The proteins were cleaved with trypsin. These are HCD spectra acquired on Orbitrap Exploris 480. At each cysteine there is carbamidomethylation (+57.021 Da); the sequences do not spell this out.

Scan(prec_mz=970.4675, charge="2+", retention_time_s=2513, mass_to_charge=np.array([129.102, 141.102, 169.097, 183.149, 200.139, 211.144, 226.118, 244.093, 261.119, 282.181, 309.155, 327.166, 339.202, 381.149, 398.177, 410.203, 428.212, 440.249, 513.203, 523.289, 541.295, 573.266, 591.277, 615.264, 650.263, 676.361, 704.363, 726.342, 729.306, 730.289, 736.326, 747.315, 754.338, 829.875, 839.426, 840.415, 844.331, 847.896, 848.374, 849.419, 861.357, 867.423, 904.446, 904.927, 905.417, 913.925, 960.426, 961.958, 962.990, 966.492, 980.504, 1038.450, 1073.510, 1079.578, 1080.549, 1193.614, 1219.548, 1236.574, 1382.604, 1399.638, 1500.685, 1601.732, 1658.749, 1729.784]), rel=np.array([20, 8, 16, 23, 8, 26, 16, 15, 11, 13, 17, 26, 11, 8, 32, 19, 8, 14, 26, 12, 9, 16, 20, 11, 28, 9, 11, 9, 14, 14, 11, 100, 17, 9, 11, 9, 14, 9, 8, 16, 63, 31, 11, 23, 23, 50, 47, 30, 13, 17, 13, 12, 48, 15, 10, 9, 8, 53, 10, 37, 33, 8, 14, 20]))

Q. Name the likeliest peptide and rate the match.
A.
1) IPAGTTYYLVNPHDHQN (0.99)

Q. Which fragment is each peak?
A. 141.102 -> internal PA-CO, 169.097 -> internal PA, 183.149 -> a2, 211.144 -> b2, 226.118 -> internal PAG, 244.093 -> y2-NH3, 261.119 -> y2, 282.181 -> b3, 327.166 -> internal PAGT, 339.202 -> b4, 381.149 -> y3-NH3, 398.177 -> y3, 428.212 -> internal PAGTT, 440.249 -> b5, 513.203 -> y4, 523.289 -> b6-H2O, 541.295 -> b6, 591.277 -> internal PAGTTY, 615.264 -> internal PHDHQ, 650.263 -> y5, 676.361 -> a7, 704.363 -> b7, 729.306 -> y6-H2O, 730.289 -> y6-NH3, 747.315 -> y6, 829.875 -> y14++, 839.426 -> a8, 840.415 -> b15++, 844.331 -> y7-NH3, 849.419 -> b8-H2O, 861.357 -> y7, 867.423 -> b8, 904.446 -> b16++, 904.927 -> y16-H2O++, 905.417 -> y16-NH3++, 913.925 -> y16++, 960.426 -> y8, 961.958 -> precursor-NH3++, 980.504 -> b9, 1073.510 -> y9, 1079.578 -> b10, 1193.614 -> b11, 1219.548 -> y10-NH3, 1236.574 -> y10, 1382.604 -> y11-NH3, 1399.638 -> y11, 1500.685 -> y12, 1601.732 -> y13, 1658.749 -> y14, 1729.784 -> y15

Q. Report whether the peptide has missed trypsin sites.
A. Count: 0.